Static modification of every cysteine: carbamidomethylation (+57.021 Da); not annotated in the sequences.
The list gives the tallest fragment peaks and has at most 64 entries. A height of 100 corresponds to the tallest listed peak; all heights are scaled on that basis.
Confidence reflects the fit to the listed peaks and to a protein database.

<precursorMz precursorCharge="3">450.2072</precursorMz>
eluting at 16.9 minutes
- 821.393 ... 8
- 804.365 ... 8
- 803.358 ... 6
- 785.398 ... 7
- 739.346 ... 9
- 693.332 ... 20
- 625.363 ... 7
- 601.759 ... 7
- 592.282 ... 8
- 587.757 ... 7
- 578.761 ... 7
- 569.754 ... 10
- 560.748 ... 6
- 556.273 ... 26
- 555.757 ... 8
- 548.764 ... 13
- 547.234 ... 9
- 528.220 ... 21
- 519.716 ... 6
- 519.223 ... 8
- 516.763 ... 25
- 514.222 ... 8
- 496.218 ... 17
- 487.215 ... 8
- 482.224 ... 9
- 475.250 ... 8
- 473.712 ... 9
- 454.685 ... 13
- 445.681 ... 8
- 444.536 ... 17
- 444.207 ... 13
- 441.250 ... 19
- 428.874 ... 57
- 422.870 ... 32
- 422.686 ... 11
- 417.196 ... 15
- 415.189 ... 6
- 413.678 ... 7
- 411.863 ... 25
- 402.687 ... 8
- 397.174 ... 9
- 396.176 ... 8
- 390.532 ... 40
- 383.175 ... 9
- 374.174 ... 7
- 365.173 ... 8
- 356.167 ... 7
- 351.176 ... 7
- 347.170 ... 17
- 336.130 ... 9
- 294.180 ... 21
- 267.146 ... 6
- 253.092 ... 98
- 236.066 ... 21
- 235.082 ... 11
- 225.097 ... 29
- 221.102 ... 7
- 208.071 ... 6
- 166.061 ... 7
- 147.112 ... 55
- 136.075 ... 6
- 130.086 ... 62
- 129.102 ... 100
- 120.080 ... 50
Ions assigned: 147.112 -> y1, 294.180 -> y2, 441.250 -> y3, 556.273 -> y4, 693.332 -> y5, 347.170 -> y5^2+, 821.393 -> y6, 475.250 -> y7^2+, 548.764 -> y8^2+, 411.863 -> y9^3+, 253.092 -> b2, 528.220 -> b4, 397.174 -> b6^2+, 454.685 -> b7^2+, 601.759 -> b9^2+, 129.102 -> y1-18, 130.086 -> y1-17, 804.365 -> y6-17, 402.687 -> y6-17^2+, 516.763 -> y8-64^2+, 235.082 -> b2-18, 336.130 -> b3-64, 592.282 -> b5-64, 445.681 -> b7-18^2+, 519.223 -> b8-18^2+, 519.716 -> b8-17^2+, 225.097 -> a2, 428.874 -> prec-64^3+, 444.207 -> prec-18^3+, 444.536 -> prec-17^3+, 120.080 -> Imm-F
Ranked matches:
  DHM(ox)KQHDFFK - secure
PTMs: oxidation on M3; Formula: C60H85N17O17S; Calculated mass: 1347.6030 Da; Cleavages seen: 9 of 9; Protein's organism: Aequorea victoria; Neutral mass: 1347.600 Da

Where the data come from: The material is from Homo sapiens. The study looks for proteins that interact with MNP33, a newly found 28-amino-acid mitochondrial microprotein that protects against hepatic steatosis. Proteins were immunoprecipitated from human cells, run on a gel, and excised bands were analysed by LC-MS/MS in duplicate experiments. The sample: extract: immunoprecipitate, in-gel tryptic digest. Protein cleavage by trypsin. Spectra from Orbitrap Exploris 480, fragmentation method HCD.